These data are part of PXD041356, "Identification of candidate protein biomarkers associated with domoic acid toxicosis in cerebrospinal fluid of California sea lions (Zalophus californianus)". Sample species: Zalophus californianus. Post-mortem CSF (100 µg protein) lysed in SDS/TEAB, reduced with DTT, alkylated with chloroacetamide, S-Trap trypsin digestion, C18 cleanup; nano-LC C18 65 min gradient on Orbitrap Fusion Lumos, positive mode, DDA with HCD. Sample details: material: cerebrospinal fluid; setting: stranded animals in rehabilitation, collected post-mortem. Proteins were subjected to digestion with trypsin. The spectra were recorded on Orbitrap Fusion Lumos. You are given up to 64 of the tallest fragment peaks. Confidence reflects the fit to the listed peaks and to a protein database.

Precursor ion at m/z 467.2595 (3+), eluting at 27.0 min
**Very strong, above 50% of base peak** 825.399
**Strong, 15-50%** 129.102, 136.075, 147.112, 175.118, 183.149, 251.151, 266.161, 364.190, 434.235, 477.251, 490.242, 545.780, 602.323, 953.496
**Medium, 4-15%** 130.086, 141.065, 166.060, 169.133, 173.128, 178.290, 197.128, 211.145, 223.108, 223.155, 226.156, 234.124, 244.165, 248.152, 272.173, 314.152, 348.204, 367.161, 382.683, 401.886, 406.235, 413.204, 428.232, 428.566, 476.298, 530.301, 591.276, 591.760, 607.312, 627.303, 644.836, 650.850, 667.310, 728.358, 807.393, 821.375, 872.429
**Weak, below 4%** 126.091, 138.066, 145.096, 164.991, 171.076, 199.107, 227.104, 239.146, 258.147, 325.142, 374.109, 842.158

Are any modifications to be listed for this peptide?
Modifications to report: none.

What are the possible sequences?
VPLHKPTHWER
How sure: almost certain, 99%

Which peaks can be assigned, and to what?
mz,ion
825.40,y6
434.24,y10(3+)
266.16,int HK
545.78,y8(2+)
183.15,int PL-CO
175.12,y1
251.15,int LH
364.19,y8(3+)
953.50,y7
477.25,y7(2+)
490.24,y3
602.32,y9(2+)
314.15,y4(2+)
650.85,y10(2+)
627.30,y4
348.20,int PLH
211.15,int PL
197.13,b2
169.13,a2
401.89,y9(3+)
807.39,y6-H2O
413.20,y6(2+)
226.16,int KP
223.16,int LH-CO
476.30,int PLHK
199.11,int PT